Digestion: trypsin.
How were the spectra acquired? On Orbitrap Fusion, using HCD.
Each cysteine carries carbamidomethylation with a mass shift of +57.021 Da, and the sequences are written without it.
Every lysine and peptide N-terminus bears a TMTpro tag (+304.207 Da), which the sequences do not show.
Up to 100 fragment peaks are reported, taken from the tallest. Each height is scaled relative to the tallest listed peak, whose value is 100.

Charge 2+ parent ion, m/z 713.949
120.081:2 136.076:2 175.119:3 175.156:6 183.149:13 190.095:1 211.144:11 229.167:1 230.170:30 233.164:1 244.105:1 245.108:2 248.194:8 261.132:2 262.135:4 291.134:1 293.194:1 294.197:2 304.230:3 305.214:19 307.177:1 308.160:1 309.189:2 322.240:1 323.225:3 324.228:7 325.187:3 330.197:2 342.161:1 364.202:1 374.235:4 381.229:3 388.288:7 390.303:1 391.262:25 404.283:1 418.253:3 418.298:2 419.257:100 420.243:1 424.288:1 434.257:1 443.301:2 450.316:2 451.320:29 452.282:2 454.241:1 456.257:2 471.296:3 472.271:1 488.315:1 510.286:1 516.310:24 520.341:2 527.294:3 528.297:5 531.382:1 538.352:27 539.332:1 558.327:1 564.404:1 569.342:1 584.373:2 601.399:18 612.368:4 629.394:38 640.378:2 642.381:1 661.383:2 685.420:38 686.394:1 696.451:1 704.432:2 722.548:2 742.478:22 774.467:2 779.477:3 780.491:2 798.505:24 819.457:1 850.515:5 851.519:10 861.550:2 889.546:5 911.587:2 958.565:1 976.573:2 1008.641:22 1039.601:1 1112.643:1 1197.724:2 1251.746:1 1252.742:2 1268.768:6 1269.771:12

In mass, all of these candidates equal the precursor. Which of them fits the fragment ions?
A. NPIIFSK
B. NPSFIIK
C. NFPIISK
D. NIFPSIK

NPIIFSK, listed as A. Looking at matched b and y ions, we get 12 for A, 7 for B, 6 for C and 5 for D.

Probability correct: 99%
Ions assigned: imm(F) at 120.081, int. PI-CO at 183.149, int. PI at 211.144, cleaved tag at 305.214, int. PII at 324.228, a1 at 391.262, b1 at 419.257, y1 at 451.320, int. PIIF at 471.296, a2 at 488.315, b2 at 516.310, y2-H2O at 520.341, y2 at 538.352, int. PIIFS at 558.327, a3 at 601.399, b3-NH3 at 612.368, b3 at 629.394, y3 at 685.420, b4 at 742.478, y4-H2O at 780.491, y4 at 798.505, a5 at 861.550, b5 at 889.546, y5 at 911.587, b6-H2O at 958.565, b6 at 976.573, y6 at 1008.641